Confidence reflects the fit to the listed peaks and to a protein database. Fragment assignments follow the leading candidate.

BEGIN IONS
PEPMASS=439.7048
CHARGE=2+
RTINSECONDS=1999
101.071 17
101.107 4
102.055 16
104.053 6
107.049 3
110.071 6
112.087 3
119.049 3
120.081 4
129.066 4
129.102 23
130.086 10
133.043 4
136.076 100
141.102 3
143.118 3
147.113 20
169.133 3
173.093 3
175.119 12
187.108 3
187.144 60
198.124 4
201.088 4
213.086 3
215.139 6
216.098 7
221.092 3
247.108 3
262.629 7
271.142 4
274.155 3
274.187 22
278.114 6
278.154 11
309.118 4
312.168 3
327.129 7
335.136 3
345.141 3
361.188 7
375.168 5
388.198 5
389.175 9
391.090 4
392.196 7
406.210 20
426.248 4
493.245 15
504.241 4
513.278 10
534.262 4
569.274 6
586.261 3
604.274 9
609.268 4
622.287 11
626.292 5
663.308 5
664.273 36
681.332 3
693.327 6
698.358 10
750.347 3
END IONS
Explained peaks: y1+ 175.119; y2+ 274.187; y4+ 504.241; y5+ 664.273; b2+ 215.139; b3+ 375.168; a2+ 187.144; int(C(+57.02)DD) 391.090; R-NH3 immonium 112.087; C(cam) immonium 133.043
Sequences that fit:
#1 TIC(+57.02)DDVR, more likely than not
#2 QQEQM(+15.99)AK, less likely
More than one peptide fits the precursor and some of the fragments.
Neutral mass: 877.395 Da
Likely also present: KYNYGAETNMK, charge 3, m/z 440.21; its peaks: y1+ 147.113; y2+ 278.154; y3+ 392.196; b3+ 406.210; y4+ 493.245; b4+ 569.274; y5+ 622.287; b5+ 626.292; y6+ 693.327; y7+ 750.347

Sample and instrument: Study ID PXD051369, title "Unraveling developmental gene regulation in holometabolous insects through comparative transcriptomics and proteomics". The sample derives from Bombyx mori. Experimental condition: material: whole animal; time: egg, freshly laid (white); stage: egg. Cleaved with trypsin. Instrument and fragmentation method: Orbitrap Exploris 480, HCD.